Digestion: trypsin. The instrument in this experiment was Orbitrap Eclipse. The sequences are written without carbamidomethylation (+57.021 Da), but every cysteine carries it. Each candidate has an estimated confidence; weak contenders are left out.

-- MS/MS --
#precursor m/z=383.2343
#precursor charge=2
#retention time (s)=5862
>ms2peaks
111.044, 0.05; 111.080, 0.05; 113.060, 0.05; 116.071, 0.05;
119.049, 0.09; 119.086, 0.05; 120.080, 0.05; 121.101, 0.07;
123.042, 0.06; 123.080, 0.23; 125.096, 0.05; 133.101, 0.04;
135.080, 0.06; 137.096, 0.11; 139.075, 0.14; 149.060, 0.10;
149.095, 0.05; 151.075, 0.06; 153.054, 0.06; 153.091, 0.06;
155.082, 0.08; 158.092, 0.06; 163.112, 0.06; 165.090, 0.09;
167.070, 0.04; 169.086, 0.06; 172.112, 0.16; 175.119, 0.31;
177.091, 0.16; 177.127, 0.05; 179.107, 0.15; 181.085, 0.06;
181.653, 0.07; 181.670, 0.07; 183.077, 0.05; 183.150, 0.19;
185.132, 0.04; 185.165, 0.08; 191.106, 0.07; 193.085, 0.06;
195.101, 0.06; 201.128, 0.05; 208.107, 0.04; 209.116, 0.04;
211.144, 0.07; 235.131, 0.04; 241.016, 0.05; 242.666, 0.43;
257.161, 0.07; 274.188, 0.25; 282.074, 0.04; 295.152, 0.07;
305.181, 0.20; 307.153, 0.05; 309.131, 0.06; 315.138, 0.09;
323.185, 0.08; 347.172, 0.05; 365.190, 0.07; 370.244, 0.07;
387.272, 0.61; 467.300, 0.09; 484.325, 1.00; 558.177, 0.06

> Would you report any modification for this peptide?
Yes, list cyclisation to pyroglutamate on the N-terminus.

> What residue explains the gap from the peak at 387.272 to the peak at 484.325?
Subtraction gives 97.053, which matches the residue mass of proline (P) (97.053).

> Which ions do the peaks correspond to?
175.119 = y1 +R, 274.188 = y2 +V, 387.272 = y3 +L, 484.325 = y4 +P, 242.666 = y4++, 183.077 = b2 +(-17.03)-QA, 158.092 = y1-NH3, 257.161 = y2-NH3, 370.244 = y3-NH3, 467.300 = y4-NH3, 155.082 = a2, 183.150 = PL-CO internal, 211.144 = PL internal

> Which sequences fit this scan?
1. (-17.03)-QAVPLVR (confidence 99%)

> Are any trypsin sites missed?
No, none.